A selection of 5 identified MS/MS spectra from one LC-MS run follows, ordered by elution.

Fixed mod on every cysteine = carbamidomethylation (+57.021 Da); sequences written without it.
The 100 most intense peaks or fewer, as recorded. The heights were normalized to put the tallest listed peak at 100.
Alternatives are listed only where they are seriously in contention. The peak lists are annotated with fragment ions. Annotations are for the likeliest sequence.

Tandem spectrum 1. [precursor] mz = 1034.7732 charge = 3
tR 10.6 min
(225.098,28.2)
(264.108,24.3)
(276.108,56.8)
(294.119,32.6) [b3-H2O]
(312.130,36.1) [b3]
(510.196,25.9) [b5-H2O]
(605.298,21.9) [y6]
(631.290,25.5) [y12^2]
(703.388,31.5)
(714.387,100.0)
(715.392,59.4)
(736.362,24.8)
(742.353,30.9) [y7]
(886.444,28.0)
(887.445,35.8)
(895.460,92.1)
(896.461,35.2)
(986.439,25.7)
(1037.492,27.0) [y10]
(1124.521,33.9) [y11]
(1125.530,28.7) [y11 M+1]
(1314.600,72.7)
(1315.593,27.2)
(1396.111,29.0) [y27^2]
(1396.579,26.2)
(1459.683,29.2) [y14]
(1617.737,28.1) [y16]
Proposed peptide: SSHSESSDSEVHSEASPTHSGHTHSQAGSR (confidence 0.90)

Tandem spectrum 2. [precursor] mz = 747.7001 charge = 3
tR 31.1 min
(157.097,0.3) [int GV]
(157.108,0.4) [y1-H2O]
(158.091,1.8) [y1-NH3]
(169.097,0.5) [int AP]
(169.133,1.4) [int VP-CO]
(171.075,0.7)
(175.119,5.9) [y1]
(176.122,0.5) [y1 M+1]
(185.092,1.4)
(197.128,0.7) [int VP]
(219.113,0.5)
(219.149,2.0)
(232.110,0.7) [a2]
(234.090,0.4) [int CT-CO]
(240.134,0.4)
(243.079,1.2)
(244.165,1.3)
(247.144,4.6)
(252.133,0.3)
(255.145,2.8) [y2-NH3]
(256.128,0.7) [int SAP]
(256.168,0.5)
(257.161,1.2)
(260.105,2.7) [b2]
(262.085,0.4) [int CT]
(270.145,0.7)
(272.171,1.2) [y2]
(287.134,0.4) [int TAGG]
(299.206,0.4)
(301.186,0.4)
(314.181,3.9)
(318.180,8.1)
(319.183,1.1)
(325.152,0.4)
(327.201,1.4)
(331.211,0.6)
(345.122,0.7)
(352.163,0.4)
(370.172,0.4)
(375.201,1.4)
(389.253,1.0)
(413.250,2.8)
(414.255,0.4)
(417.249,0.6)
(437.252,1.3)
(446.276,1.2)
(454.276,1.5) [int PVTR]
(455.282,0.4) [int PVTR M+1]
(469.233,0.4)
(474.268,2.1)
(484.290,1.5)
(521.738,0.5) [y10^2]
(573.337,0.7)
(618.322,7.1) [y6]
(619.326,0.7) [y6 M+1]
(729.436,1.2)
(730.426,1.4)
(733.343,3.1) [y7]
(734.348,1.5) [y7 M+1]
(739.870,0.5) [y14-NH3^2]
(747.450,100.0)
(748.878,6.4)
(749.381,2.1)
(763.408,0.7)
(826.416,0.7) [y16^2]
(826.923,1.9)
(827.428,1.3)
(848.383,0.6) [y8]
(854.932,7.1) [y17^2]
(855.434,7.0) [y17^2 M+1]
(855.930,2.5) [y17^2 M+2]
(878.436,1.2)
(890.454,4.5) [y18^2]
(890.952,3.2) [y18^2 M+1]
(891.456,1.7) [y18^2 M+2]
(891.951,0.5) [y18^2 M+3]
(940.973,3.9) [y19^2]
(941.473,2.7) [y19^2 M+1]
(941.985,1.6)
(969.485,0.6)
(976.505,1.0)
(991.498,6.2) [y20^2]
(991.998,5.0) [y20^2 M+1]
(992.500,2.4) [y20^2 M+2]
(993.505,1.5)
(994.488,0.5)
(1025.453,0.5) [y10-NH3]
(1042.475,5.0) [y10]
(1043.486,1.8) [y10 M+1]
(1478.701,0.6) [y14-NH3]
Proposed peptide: VCTTAGGVPVTRPPDDSTSAPR (confidence 0.99)

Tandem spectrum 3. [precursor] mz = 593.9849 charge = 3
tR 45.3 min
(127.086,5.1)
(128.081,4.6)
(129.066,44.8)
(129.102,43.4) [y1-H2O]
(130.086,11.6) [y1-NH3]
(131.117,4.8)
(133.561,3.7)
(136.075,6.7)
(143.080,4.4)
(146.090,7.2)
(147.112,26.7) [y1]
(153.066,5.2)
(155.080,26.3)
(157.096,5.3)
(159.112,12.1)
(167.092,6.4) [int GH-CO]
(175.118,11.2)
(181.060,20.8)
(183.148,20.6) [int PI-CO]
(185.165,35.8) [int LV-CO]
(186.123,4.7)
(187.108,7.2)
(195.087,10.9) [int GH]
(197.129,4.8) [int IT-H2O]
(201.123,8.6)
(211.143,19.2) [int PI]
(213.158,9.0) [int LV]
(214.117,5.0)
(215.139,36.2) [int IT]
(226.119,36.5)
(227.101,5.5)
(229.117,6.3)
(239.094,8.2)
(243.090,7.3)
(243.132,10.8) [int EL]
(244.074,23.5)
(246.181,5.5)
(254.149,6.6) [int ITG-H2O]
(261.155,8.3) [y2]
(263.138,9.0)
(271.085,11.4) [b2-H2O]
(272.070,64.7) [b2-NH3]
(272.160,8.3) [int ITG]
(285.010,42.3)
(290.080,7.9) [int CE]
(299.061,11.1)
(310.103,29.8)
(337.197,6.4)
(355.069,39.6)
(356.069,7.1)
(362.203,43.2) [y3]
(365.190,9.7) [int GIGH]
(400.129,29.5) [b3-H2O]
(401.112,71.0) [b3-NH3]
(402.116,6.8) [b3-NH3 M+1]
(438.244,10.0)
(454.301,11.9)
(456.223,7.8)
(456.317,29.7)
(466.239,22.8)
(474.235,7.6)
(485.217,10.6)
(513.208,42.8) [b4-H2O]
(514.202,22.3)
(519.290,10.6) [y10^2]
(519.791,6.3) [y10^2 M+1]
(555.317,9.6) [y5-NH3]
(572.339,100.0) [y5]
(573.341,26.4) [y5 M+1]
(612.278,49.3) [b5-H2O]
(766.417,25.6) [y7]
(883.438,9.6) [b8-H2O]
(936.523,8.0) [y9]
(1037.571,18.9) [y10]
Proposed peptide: QCELVITGIGHPITNK (confidence 0.90)

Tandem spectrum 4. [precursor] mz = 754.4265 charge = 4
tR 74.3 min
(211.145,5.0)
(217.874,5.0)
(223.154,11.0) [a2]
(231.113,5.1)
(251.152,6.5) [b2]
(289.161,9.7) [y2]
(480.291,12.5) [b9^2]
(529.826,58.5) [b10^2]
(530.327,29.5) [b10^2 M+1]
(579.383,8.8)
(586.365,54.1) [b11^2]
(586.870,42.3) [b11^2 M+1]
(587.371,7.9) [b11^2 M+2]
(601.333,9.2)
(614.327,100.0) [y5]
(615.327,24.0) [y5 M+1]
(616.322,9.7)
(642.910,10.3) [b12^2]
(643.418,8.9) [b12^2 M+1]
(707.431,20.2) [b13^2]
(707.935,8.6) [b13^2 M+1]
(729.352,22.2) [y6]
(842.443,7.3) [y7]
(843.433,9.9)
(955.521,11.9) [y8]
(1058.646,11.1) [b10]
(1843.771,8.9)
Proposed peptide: HILRPGTALVLLEAQAATGFIIDPVENR (confidence 0.90)

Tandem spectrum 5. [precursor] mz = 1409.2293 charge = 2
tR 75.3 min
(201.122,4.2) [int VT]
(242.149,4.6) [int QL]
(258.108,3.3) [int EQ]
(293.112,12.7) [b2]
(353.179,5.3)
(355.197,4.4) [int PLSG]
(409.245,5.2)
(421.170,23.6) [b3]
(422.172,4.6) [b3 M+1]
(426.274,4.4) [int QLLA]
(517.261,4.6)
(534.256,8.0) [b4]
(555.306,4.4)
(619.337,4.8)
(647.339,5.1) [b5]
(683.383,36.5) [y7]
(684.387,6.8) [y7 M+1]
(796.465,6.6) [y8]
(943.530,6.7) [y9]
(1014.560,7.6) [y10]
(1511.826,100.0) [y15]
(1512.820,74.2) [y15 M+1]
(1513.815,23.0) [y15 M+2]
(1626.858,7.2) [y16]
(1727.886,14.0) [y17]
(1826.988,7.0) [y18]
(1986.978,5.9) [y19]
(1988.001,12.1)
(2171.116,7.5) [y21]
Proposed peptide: YEQLLALCVTDPETGLAFLPLSGGPR (confidence 0.99)

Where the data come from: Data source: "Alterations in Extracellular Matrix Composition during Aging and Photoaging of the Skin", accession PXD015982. The origin of the sample is Homo sapiens. enzyme=trypsin. MS/MS acquired on LTQ Orbitrap Velos.